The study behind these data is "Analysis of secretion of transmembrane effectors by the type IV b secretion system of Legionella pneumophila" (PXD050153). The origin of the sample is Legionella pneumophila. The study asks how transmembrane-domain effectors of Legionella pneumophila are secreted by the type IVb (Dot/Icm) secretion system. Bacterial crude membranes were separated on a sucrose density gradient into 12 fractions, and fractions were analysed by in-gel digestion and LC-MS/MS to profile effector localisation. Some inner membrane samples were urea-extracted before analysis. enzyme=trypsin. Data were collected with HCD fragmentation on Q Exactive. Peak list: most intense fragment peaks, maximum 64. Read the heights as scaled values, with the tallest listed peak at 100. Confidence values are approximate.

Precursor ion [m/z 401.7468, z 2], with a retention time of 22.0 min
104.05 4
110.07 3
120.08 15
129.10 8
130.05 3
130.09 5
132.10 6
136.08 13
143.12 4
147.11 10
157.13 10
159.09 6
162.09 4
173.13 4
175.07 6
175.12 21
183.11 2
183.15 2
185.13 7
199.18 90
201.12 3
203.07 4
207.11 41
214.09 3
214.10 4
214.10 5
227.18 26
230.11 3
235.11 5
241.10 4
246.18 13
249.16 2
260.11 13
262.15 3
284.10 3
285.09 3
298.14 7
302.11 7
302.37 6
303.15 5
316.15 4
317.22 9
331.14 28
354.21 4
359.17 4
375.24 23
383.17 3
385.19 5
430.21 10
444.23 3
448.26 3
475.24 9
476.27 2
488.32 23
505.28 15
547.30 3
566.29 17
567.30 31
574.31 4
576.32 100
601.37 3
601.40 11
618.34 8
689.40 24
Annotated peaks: 104.05 is imm. M; 129.10 is y1-H2O; 130.09 is y1-NH3; 147.11 is y1; 157.13 is int(LA-CO); 185.13 is int(LA); 199.18 is a2; 227.18 is b2; 246.18 is y2; 260.11 is int(AGM); 317.22 is y3; 331.14 is int(AGMA); 359.17 is int(GMAV); 448.26 is y4; 505.28 is y5; 576.32 is y6; 689.40 is y7
Likeliest peptide: LLAGMAVK [very strong, 99%]
PTMs: none | Elemental formula: C36H67N9O9S | Calculated monoisotopic mass: 801.4782 Da | Precursor mass error: +1.0 ppm | Share of listed intensity explained: 51% | Bonds covered: 7 of 7 | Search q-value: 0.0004 | Source protein: Lipoprotein-releasing system ATP-binding protein LolD (lolD, Q5ZT78) | Species: Legionella pneumophila | Residues whose order the peaks leave open: none